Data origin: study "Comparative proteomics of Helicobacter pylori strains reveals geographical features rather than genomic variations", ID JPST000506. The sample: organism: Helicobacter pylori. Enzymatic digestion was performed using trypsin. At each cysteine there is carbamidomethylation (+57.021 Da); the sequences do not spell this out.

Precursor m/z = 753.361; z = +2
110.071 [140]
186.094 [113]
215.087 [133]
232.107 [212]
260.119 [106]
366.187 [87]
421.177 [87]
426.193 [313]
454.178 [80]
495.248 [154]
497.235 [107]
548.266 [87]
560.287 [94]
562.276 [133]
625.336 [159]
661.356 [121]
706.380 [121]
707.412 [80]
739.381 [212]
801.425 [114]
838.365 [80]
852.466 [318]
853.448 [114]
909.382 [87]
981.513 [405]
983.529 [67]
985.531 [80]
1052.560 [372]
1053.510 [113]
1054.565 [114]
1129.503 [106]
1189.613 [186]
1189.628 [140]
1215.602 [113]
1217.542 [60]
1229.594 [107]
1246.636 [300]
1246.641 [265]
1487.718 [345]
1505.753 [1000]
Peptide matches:
#1 CVGHAEINHEALR, probability 65%
#2 CVGHAEINHEAIR, probability 25%
The I/L forms fit the peaks equally well.
Neutral mass: 1504.707 Da
Identified fragments (first sequence): 625.336 y5, 739.381 y6, 852.466 y7, 981.513 y8, 1052.560 y9, 1189.613 y10, 1246.636 y11, 1229.594 y11-NH3, 1129.503 b10-H2O, 232.107 a2, 110.071 imm(H)